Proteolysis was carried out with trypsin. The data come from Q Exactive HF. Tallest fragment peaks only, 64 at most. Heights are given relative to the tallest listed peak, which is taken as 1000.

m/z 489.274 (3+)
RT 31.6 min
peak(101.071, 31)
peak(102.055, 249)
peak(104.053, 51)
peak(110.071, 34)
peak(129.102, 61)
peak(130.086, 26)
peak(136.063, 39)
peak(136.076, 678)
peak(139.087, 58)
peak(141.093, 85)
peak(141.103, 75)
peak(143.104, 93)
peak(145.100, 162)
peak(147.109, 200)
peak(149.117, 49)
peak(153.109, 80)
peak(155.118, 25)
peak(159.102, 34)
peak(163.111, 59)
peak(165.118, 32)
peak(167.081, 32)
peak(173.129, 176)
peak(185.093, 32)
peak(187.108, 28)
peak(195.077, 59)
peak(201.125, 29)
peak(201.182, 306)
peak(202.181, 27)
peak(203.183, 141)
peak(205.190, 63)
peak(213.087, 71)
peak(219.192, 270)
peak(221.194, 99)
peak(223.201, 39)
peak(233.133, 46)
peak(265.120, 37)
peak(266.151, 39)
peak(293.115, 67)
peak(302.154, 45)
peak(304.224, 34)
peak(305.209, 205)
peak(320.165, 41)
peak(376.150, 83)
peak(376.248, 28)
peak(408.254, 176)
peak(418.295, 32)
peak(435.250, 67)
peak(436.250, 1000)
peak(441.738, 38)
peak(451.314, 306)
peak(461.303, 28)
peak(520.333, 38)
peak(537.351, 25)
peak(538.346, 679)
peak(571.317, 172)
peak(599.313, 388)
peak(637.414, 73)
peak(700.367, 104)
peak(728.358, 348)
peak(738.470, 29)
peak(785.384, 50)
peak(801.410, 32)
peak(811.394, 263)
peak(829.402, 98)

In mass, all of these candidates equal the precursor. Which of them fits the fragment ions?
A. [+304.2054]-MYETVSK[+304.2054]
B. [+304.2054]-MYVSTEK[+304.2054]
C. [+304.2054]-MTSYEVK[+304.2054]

Chosen: A ([+304.2054]-MYETVSK[+304.2054]).

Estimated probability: 0.99
Interpreted peaks: 451.314 is y1, 538.346 is y2, 637.414 is y3, 436.250 is b1, 599.313 is b2, 728.358 is b3, 829.402 is b4, 520.333 is y2-H2O, 811.394 is b4-H2O, 408.254 is a1, 571.317 is a2, 801.410 is a4, 187.108 is int VS, 102.055 is immonium E, 104.053 is immonium M, 136.076 is immonium Y, 305.209 is whole tag